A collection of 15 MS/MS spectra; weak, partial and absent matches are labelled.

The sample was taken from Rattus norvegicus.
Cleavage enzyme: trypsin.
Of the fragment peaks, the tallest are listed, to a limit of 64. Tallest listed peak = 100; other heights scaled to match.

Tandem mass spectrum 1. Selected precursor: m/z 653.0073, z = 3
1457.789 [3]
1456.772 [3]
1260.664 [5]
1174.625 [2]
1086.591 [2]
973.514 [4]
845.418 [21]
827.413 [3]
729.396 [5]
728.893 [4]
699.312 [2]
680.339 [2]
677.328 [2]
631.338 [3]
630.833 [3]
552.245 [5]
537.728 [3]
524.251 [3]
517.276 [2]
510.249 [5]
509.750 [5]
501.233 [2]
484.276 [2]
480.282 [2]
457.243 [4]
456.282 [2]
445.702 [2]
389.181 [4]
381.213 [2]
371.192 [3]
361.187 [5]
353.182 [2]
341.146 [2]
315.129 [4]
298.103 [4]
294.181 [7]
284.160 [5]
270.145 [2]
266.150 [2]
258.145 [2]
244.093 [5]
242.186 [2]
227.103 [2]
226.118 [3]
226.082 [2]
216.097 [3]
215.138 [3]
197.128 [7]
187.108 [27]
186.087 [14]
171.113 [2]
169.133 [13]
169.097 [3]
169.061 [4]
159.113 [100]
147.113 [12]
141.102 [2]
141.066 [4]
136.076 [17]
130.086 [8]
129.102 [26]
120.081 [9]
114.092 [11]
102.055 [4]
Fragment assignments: y1 = 147.11, y2 = 294.18, y3 = 457.24, y5 = 677.33, y7 = 845.42, y8 = 973.51, y9 = 1086.59, y11 = 1260.66, y11 2+ = 630.83, y13 = 1456.77, y13 2+ = 728.89, b2 = 187.11, b3 = 258.15, b5 = 501.23, y1-H2O = 129.10, y1-NH3 = 130.09, b2-H2O = 169.10, a2 = 159.11, int PV-CO = 169.13, int VA = 171.11, int AN = 186.09, int PV = 197.13, int NE-CO = 216.10, int NE-H2O = 226.08, int PAG = 226.12, int EP = 227.10, int LK = 242.19, int NE = 244.09, int PVS-H2O = 266.15, int PVS = 284.16, int ANE = 315.13, int NEP = 341.15, int PVSS = 371.19, int PAGY = 389.18, int PVSSL = 484.28, int PAGYY = 552.25, int PAGYYF = 699.31, immonium E = 102.06, immonium F = 120.08, immonium Y = 136.08, y11 2+ iso1 = 631.34, y13 2+ iso1 = 729.40
Proposed sequence: SVANEPVSSLKPAGYYFK (almost certain)
Mods: none
Chemical formula: C91H137N21O27
Monoisotopic mass: 1955.9993 Da
Precursor error: +0.4 ppm
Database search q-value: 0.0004
From protein: Beta-glucuronidase (Gusb, P06760)
Protein's organism: Rattus norvegicus

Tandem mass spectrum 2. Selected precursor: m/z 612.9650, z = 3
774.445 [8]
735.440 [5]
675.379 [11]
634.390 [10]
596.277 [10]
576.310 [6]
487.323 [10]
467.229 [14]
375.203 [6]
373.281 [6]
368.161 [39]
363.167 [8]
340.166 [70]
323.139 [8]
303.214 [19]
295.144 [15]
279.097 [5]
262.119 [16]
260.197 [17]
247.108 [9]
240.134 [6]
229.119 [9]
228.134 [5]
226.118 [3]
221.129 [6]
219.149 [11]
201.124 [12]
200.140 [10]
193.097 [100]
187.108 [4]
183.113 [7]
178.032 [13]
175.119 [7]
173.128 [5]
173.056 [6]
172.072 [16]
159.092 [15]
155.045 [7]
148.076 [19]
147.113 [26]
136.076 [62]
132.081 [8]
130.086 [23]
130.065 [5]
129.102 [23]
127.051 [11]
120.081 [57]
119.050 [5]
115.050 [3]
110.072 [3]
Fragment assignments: y1 = 147.11, y2 = 260.20, y3 = 373.28, y4 = 487.32, y5 = 634.39, y6 = 735.44, b2 = 368.16, b3 = 467.23, b4 = 596.28, y1-H2O = 129.10, y1-NH3 = 130.09, a1 = 193.10, a2 = 340.17, int GG = 115.05, int GN = 172.07, int DG = 173.06, int NI-CO = 200.14, int VE-CO = 201.12, int NI = 228.13, int VE = 229.12, int FN = 262.12, int YD = 279.10, int NTF = 363.17, int FNI = 375.20, immonium F = 120.08, immonium Y = 136.08
Proposed sequence: (+57.02)-YFVEYDGGNTFNILK (more likely than not)

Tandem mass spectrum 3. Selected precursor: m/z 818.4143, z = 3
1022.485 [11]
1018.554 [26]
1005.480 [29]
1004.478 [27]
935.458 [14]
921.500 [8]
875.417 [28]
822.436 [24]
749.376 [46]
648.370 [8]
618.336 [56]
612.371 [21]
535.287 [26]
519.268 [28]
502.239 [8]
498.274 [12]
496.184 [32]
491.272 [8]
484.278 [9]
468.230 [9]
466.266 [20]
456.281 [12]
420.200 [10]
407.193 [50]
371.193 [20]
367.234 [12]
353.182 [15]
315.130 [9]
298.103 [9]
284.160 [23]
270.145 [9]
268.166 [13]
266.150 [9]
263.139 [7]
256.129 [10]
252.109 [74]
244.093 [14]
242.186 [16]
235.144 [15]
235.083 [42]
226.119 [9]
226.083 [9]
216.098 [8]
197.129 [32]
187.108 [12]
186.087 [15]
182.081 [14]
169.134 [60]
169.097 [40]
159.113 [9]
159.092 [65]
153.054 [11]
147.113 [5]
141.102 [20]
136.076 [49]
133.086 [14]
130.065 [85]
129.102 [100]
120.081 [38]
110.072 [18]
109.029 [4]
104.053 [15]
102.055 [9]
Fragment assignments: y1 = 182.08, y4 = 407.19, y5 = 535.29, y6 = 648.37, y8 = 822.44, y9 = 921.50, y10 = 1018.55, b2 = 252.11, b4 = 420.20, b5 = 519.27, b6 = 618.34, b7 = 749.38, b8 = 935.46, b8 2+ = 468.23, b9 = 1022.49, b2-NH3 = 235.08, b5-NH3 = 502.24, b9-H2O = 1004.48, a5 = 491.27, int PA-CO = 141.10, int SV-CO = 159.11, int PA = 169.10, int PV-CO = 169.13, int AN = 186.09, int SV = 187.11, int PV = 197.13, int NE-CO = 216.10, int NE-H2O = 226.08, int PAG = 226.12, int LK = 242.19, int NE = 244.09, int PVS-H2O = 266.15, int PAV = 268.17, int PVS = 284.16, int ANE = 315.13, int PAVV = 367.23, int PVSS = 371.19, int PVSSL = 484.28, int PAVVM = 498.27, int PVSSLK = 612.37, immonium E = 102.06, immonium M = 104.05, immonium H = 110.07, immonium Y = 136.08, immonium W = 159.09, b9-H2O iso1 = 1005.48
Proposed sequence: NHPAVVMWSVANEPVSSLKPAGY (almost certain)
Mods: none
Chemical formula: C111H169N29O32S
Monoisotopic mass: 2452.2209 Da
Precursor error: +0.1 ppm
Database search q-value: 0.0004
From protein: Beta-glucuronidase (Gusb, P06760)
Protein's organism: Rattus norvegicus

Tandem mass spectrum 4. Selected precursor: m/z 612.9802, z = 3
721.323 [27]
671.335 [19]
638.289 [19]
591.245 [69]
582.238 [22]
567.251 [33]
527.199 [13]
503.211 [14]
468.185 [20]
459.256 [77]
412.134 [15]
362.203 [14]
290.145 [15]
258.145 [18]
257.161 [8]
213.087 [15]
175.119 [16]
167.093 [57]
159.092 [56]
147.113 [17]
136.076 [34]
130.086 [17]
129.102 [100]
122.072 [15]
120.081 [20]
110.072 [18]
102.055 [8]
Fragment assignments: y1 = 147.11, y3 = 362.20, y4 = 459.26, y6 = 671.34, b4 = 468.19, b5 = 567.25, b6 = 638.29, y1-H2O = 129.10, y1-NH3 = 130.09, y2-H2O = 257.16, y2-NH3 = 258.15, b7-H2O = 721.32, a1 = 167.09, int PD = 213.09, immonium H = 110.07, immonium W = 159.09
Proposed sequence: (+57.02)-HSDAVATWLKPDPSQK (less likely) / H(+57.02)SDAVATWLKPDPSQK (less likely)
Same sequence; the site is what is uncertain.

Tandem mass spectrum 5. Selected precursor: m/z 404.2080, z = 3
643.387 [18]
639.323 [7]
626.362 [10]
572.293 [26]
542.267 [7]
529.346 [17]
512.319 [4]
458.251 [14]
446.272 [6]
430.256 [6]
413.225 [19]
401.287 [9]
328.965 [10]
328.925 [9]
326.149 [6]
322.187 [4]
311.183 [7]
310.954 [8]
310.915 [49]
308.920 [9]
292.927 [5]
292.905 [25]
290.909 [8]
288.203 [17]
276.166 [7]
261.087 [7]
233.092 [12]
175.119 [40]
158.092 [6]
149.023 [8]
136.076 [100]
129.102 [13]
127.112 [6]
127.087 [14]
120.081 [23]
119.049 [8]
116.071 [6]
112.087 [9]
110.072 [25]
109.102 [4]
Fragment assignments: y1 = 175.12, y2 = 276.17, y3 = 413.23, y4 = 542.27, y5 = 639.32, b2 = 311.18, b3 = 458.25, b4 = 572.29, y1-NH3 = 158.09, a3 = 430.26, immonium H = 110.07, immonium R-NH3 = 112.09, immonium F = 120.08
Proposed sequence: (+57.02)-RPFNPEHTR (more likely than not)

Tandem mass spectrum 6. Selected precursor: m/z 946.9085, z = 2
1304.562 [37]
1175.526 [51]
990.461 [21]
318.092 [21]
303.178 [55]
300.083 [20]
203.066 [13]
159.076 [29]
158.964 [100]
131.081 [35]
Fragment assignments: y2 = 303.18, y8 = 990.46, y10 = 1175.53, y11 = 1304.56, b2 = 159.08, a2 = 131.08, int DS = 203.07, int DDS-H2O = 300.08, int DDS = 318.09
Proposed sequence: SADDSLEGQDLQSEN(+0.98)QR (highly likely)
Mods: deamidation on N15
Chemical formula: C73H117N23O36
Monoisotopic mass: 1891.8032 Da
Precursor error: -0.4 ppm
From protein: Lipoprotein(a) like 2, pseudogene (Lpal2, D3ZVB6)
Protein's organism: Rattus norvegicus

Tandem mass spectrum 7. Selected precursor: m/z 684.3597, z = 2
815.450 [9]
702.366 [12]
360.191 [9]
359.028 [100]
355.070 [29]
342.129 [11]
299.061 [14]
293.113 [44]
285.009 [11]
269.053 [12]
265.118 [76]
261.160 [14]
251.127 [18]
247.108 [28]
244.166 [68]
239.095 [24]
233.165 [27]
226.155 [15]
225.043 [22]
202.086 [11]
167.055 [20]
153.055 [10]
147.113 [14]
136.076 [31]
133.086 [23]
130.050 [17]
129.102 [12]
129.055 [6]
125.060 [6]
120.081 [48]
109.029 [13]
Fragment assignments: y1 = 147.11, y2 = 244.17, y6 = 702.37, y7 = 815.45, b2 = 293.11, y1-H2O = 129.10, y2-H2O = 226.16, a2 = 265.12, immonium F = 120.08, immonium Y = 136.08
Proposed sequence: EYIFIEETVPK (almost certain)
Mods: none
Chemical formula: C65H98N12O20
Monoisotopic mass: 1366.7020 Da
Precursor error: +2.1 ppm
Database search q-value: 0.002
From protein: Alpha-2-macroglobulin-like 1 (A2ml1, D3ZS19)
Protein's organism: Rattus norvegicus

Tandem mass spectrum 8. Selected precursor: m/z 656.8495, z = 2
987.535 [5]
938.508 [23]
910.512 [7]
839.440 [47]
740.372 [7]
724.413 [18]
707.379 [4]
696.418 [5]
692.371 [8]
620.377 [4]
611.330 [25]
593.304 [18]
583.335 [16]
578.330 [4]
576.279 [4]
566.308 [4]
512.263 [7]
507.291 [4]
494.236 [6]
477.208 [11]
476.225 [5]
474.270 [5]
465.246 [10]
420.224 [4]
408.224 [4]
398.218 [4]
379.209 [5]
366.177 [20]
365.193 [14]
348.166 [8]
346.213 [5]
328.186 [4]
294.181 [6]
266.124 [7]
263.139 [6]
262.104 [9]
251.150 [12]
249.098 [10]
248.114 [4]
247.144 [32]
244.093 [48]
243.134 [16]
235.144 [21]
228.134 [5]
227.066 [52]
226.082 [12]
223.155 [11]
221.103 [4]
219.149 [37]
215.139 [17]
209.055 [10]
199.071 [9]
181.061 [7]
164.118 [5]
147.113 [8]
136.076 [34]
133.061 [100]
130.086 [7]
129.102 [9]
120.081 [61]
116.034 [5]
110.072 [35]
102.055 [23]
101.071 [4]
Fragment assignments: y1 = 133.06, y2 = 262.10, b2 = 247.14, b3 = 346.21, b4 = 474.27, b5 = 611.33, b6 = 724.41, b7 = 839.44, b7 2+ = 420.22, b8 = 938.51, y1-NH3 = 116.03, y2-H2O = 244.09, a2 = 219.15, a5 = 583.34, a6 = 696.42, a8 = 910.51, int LE-CO = 215.14, int HI-CO = 223.16, int VQ = 228.13, int LE = 243.13, int HI = 251.15, int QH = 266.12, int IDV = 328.19, int VQH = 365.19, int HID = 366.18, int QHI = 379.21, int HIDV = 465.25, int QHID = 494.24, int FVQH = 512.26, immonium Q = 101.07, immonium E = 102.06, immonium H = 110.07, immonium F = 120.08
Proposed sequence: VFVQHIDVLEN (almost certain)
Mods: none
Chemical formula: C60H93N15O18
Monoisotopic mass: 1311.6823 Da
Precursor error: +1.6 ppm
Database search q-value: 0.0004

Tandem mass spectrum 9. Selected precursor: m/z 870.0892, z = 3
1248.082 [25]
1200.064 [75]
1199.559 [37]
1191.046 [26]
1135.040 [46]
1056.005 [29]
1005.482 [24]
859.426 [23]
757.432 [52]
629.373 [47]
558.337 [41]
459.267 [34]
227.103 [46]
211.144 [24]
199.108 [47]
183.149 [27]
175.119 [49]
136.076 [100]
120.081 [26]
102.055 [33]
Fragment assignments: y1 = 175.12, y4 = 459.27, y5 = 558.34, y6 = 629.37, y7 = 757.43, y15 2+ = 859.43, y17 2+ = 1005.48, y18 2+ = 1056.01, y20 2+ = 1135.04, y21 2+ = 1199.56, y22 2+ = 1248.08, b2 = 211.14, y21-NH3 2+ = 1191.05, a2 = 183.15, int PE-CO = 199.11, int PE = 227.10, immonium E = 102.06, immonium Y = 136.08, y21 2+ iso1 = 1200.06
Proposed sequence: LPEGTTYEEYLGAEYLQAVGNIR + a sodium ion in place of a proton (+21.982 Da) (site open) (highly likely)

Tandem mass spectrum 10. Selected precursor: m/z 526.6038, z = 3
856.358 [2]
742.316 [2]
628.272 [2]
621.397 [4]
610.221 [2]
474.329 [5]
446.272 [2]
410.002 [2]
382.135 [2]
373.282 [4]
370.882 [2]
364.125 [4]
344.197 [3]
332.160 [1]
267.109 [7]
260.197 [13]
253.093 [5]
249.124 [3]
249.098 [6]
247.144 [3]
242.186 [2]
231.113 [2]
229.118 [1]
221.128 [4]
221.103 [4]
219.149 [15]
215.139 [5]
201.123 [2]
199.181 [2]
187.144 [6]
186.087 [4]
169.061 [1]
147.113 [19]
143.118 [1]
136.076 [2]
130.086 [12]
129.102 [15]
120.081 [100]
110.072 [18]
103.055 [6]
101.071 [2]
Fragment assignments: y1 = 147.11, y2 = 260.20, y3 = 373.28, y3 2+ = 187.14, y4 = 474.33, y5 = 621.40, b2 = 247.14, b5 = 628.27, b7 = 742.32, b8 = 856.36, y1-H2O = 129.10, y1-NH3 = 130.09, y2-H2O = 242.19, a2 = 219.15, int VE-CO = 201.12, int TI = 215.14, int TF-CO = 221.13, int VE = 229.12, int TF-H2O = 231.11, int EH-H2O = 249.10, int TF = 249.12, int HD = 253.09, int EH = 267.11, int EHD-H2O = 364.13, int EHD = 382.14, immonium H = 110.07, immonium F = 120.08
Proposed sequence: FVEHDGGNTFTILK (almost certain)
Mods: none
Chemical formula: C72H108N18O22
Monoisotopic mass: 1576.7886 Da
Precursor error: +0.6 ppm
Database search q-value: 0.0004
From protein: RCG31930 (Mup4, A0A8I6A4R9)
Protein's organism: Rattus norvegicus

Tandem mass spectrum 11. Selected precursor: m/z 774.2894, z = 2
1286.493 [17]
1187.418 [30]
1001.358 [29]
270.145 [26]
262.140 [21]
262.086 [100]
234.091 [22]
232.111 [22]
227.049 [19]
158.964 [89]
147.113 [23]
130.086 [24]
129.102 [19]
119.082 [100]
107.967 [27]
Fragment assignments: y1 = 147.11, y2 = 262.14, y8 = 1001.36, y10 = 1187.42, y11 = 1286.49, b2 = 262.09, y1-H2O = 129.10, y1-NH3 = 130.09, a2 = 234.09
Proposed sequence: TC(+57.02)VADENAENC(+57.02)DK, carrying a sodium ion in place of a proton (+21.982 Da) at an undetermined site (about even)

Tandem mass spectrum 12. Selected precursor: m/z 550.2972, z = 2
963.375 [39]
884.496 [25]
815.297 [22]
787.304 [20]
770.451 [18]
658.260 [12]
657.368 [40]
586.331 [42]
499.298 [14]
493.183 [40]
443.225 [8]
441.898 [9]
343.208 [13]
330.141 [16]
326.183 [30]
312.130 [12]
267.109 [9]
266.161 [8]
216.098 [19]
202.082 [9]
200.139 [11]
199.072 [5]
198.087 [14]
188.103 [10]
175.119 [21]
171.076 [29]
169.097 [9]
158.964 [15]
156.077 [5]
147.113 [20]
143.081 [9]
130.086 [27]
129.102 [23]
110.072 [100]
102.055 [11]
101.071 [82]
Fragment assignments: y1 = 175.12, y3 = 343.21, y5 = 499.30, y6 = 586.33, y7 = 657.37, y8 = 770.45, y9 = 884.50, b2 = 216.10, b3 = 330.14, b4 = 443.23, y3-NH3 = 326.18, b2-H2O = 198.09, b3-H2O = 312.13, a1 = 101.07, a2 = 188.10, int PA = 169.10, int SN = 202.08
Proposed sequence: (+57.02)-ASNLASGVPAR (more likely than not)

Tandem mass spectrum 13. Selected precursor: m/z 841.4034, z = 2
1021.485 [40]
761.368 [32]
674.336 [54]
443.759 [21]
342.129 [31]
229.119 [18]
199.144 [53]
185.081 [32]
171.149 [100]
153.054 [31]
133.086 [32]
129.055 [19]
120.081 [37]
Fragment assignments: y6 = 674.34, y7 = 761.37, y9 = 1021.49, b2 = 199.14, a2 = 171.15, int VE = 229.12, int PDE = 342.13, immonium F = 120.08
Proposed sequence: VVEAN(+0.98)FPYSPDEVSK (highly likely)
Mods: deamidation on N5
Chemical formula: C76H112N16O27
Monoisotopic mass: 1680.7883 Da
Precursor error: +2.4 ppm
From protein: Carbonic anhydrase (Ca6, A6IUD2)
Protein's organism: Rattus norvegicus

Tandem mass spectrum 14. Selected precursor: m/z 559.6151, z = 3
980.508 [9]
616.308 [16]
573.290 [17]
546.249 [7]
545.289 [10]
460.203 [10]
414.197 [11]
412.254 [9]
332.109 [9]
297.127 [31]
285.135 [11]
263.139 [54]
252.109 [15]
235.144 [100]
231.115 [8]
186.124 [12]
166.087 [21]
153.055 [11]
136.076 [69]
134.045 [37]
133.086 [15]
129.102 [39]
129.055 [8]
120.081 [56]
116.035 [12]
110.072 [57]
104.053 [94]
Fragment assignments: y1 = 134.05, b4 = 460.20, b5 = 573.29, b8 = 980.51, b10 2+ = 616.31, y1-H2O = 116.04, a5 = 545.29, int TDD = 332.11, int FFHN = 546.25, immonium H = 110.07, immonium F = 120.08
Proposed sequence: KTDDIIFFHNVNVD (highly likely)
Mods: none
Chemical formula: C76H113N19O24
Monoisotopic mass: 1675.8206 Da
Precursor error: +1.7 ppm
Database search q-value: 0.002
From protein: Odorant-binding protein (Obp1f, P08937)
Protein's organism: Rattus norvegicus

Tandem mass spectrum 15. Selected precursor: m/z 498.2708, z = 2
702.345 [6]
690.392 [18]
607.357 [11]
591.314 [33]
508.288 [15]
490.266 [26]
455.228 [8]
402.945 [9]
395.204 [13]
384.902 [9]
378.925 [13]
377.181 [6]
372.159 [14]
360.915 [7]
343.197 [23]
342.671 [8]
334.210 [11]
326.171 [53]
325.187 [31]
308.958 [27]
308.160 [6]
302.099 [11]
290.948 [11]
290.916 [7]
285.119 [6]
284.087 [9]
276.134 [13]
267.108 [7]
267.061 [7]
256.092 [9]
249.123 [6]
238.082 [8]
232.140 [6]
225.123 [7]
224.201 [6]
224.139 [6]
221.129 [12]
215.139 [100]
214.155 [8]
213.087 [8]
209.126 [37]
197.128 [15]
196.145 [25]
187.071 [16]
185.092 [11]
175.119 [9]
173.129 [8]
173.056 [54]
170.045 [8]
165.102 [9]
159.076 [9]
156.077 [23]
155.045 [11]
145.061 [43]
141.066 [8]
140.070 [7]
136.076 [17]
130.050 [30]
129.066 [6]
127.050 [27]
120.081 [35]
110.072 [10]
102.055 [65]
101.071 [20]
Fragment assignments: y1 = 175.12, y2 = 232.14, y3 = 395.20, y4 = 508.29, y5 = 607.36, y6-CH4SO = 690.39, b2-H2O = 224.14, b2-NH3 = 225.12, b3-CH4SO = 325.19, b3-NH3 = 372.16, a1 = 101.07, a2 = 214.16, immonium Y = 136.08
Proposed sequence: QLM(+15.99)VLYGR (highly likely)
Mods: oxidation on M3
Chemical formula: C44H74N12O12S
Monoisotopic mass: 994.5270 Da
Precursor error: +0.1 ppm
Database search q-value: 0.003